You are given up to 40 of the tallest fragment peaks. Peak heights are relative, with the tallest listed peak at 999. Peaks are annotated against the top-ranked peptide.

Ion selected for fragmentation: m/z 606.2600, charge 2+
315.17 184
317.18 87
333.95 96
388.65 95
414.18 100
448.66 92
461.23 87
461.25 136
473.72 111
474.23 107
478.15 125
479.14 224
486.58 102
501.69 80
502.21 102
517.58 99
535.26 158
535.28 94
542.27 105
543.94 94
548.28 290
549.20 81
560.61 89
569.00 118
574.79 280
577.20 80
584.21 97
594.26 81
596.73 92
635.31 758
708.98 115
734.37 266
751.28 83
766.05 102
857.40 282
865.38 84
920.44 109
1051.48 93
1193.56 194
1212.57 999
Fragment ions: 461.25: y5, 548.28: y6, 635.31: y7, 734.37: y8, 920.44: y10, 1051.48: y11, 478.15: b4, 577.20: b5, 751.28: b7
Top candidate: C(+57.02)MDAVSSAAGSR, 0.99
Modified residues: carbamidomethylation on C1; Molecular formula: C45H78N16O19S2; Calculated monoisotopic mass: 1210.5071 Da; Precursor error: -1.3 ppm; Explained intensity: 30%; Backbone bonds with an ion: 6 of 11; Species: Akkermansia muciniphila; Measured neutral mass: 1210.505 Da; Specificity: one end was not made by the enzyme; Residues the ladder does not order: D3-A4, A8-R12

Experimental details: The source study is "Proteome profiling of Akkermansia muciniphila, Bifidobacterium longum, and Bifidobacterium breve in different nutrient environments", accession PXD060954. The sample derives from Akkermansia muciniphila ATCC BAA-835. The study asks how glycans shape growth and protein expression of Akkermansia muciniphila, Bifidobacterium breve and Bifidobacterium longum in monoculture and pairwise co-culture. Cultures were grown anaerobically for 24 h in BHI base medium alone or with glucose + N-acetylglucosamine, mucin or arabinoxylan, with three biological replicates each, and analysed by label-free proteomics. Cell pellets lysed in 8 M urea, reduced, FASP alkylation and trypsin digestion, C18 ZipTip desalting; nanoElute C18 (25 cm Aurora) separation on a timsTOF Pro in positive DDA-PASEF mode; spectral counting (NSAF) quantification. Sample details: strain: ATCC BAA-835; treatment: monoculture; medium: BHI base medium; material: cell pellet; time: 24 h. Digest: trypsin. The instrument used was timsTOF Pro.